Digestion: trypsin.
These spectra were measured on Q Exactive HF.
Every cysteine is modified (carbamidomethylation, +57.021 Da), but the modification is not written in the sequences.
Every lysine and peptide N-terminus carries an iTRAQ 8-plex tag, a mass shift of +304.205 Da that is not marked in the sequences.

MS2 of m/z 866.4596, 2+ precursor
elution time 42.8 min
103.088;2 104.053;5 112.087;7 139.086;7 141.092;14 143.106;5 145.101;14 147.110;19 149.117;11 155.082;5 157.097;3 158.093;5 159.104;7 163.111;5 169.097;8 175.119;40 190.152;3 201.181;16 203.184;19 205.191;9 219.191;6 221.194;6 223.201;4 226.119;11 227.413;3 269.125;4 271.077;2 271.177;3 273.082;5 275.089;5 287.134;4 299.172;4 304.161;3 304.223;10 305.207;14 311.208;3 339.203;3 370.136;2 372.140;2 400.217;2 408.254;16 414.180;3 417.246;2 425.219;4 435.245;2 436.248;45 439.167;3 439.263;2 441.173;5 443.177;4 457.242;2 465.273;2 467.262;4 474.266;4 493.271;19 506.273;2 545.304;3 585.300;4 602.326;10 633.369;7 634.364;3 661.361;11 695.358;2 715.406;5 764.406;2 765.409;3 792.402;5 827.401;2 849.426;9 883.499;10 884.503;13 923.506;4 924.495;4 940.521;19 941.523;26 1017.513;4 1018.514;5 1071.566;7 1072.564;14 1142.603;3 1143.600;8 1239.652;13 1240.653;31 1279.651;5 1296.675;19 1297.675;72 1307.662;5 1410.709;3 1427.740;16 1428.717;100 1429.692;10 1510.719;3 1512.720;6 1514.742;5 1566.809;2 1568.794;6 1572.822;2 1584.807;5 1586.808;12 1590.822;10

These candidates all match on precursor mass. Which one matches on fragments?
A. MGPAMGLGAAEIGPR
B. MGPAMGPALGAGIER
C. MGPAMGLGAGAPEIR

Answer: B

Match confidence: 99%
Peak identities: immonium M at 104.053 | immonium R-NH3 at 112.087 | int(GP) at 155.082 | y1-NH3 at 158.093 | int(PA) at 169.097 | y1 at 175.119 | int(GPA) at 226.119 | y2-NH3 at 287.134 | int(LGAG) at 299.172 | y2 at 304.161 | int(GPAL) at 339.203 | y3-NH3 at 400.217 | a1 at 408.254 | y3 at 417.246 | b1 at 436.248 | y4-NH3 at 457.242 | a2 at 465.273 | int(PALGAG) at 467.262 | y4 at 474.266 | b2 at 493.271 | y5 at 545.304 | y6-NH3 at 585.300 | y6 at 602.326 | a4 at 633.369 | b4 at 661.361 | y7 at 715.406 | a5 at 764.406 | b5 at 792.402 | b6 at 849.426 | y9 at 883.499 | y10 at 940.521 | b8 at 1017.513 | b8 isotope at 1018.514 | y11 at 1071.566 | y12 at 1142.603 | y13 at 1239.652 | b11-H2O at 1240.653 | y14-NH3 at 1279.651 | y14 at 1296.675 | b12-H2O at 1297.675